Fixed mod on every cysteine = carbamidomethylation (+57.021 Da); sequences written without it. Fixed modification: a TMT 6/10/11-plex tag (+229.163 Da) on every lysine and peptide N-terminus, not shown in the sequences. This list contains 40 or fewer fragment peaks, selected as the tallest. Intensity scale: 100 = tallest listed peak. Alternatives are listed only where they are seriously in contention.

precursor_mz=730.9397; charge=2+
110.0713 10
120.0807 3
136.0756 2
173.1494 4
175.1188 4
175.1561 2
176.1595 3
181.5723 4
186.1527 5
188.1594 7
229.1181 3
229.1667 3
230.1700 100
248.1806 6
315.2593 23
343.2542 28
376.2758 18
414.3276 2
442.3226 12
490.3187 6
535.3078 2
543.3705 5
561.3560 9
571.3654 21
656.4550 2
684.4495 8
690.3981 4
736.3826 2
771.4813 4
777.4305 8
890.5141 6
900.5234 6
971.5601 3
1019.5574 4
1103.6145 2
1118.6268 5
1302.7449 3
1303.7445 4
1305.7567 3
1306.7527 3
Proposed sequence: IVELSEANK
Conf.: confident
Other possibilities: -
Mods: only the fixed ones | Elemental formula: C59[13C]8H115N13[15N]2O20 | Monoisotopic mass: 1459.8652 Da | Matched intensity: 79% | Bond coverage: 8 of 8 | From protein: Citron Rho-interacting kinase (Cit, P49025) | Residues: 822-830 | Neutral mass: 1459.865 Da
Ions assigned:
y(1)+ 376.2758
y(2)+ 490.3187
y(3)+ 561.3560
y(4)+ 690.3981
y(5)+ 777.4305
y(6)+ 890.5141
y(7)+ 1019.5574
y(8)+ 1118.6268
b(1)+ 343.2542
b(2)+ 442.3226
b(3)+ 571.3654
b(4)+ 684.4495
b(5)+ 771.4813
b(6)+ 900.5234
b(7)+ 971.5601
a(1)+ 315.2593
a(2)+ 414.3276
a(3)+ 543.3705
a(4)+ 656.4550
internal VE 229.1181
intact tag 230.1700

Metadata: Biological source: Mus musculus. Recorded for this sample: strain: C57BL/6J background; material: hippocampus; time: postnatal day 20; extract: total proteome (phospho-enrichment flow-through), high-pH reversed-phase fraction; tmt mix: 5 control and 5 Ndr1/2 double knockout hippocampi; fraction: high-pH fraction 4. Enzymatic digestion was performed using trypsin. Instrument: Orbitrap Eclipse (fragmentation by HCD).